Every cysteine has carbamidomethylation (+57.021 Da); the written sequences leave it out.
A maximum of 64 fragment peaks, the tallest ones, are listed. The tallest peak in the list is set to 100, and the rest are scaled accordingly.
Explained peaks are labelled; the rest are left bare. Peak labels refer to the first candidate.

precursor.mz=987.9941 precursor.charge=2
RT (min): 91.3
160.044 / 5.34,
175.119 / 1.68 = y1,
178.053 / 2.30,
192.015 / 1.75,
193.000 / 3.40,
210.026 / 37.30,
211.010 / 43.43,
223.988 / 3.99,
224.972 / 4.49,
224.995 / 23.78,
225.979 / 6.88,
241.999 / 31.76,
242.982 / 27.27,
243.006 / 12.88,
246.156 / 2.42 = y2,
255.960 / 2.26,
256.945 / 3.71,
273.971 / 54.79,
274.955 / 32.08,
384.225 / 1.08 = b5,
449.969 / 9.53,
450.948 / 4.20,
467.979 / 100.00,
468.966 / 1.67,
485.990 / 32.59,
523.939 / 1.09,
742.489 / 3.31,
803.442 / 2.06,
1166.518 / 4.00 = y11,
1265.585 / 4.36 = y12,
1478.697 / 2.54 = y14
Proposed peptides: {"ALAAGINVVGYDANSTPDAR": "90%"}
Formula: C84H135N25O30 | Precursor mass error: -3.6 ppm | Bond coverage: 6 of 19 | Neutral mass: 1973.974 Da

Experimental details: Protease for the digest: trypsin. Acquisition instrument: Q Exactive.